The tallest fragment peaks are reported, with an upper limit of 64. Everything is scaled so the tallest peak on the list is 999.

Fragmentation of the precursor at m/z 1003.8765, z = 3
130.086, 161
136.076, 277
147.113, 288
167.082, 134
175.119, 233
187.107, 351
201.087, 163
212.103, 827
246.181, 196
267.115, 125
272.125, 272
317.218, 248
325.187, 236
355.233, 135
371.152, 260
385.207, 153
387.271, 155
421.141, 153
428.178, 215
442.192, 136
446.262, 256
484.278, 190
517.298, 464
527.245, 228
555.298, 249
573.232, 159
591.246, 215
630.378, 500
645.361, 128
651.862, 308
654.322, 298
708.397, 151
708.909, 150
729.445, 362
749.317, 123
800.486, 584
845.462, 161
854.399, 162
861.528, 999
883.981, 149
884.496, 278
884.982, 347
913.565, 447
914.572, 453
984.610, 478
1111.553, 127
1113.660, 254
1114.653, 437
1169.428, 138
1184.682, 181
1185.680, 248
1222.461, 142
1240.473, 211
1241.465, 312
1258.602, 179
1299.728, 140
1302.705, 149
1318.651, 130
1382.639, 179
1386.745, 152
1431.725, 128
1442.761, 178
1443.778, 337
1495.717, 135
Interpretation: NRPIAPLVPASDALVLDSTSM[Oxidation]SIEEVIR, good
Precursor error: +7.4 ppm; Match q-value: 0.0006; Neutral mass: 3008.608 Da
Peak annotations: {"861.528": "b8", "651.862": "b13(2+)", "325.187": "b6(2+)", "175.119": "y1", "1382.639": "y12", "845.462": "y7", "387.271": "y3", "708.397": "b14(2+)", "1302.705": "b13", "1495.717": "y13", "1431.725": "y13-CH4SO", "645.361": "y5"}

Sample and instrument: Peptides were produced with trypsin as the protease. The measurements used Q Exactive as the mass spectrometer and HCD for fragmentation.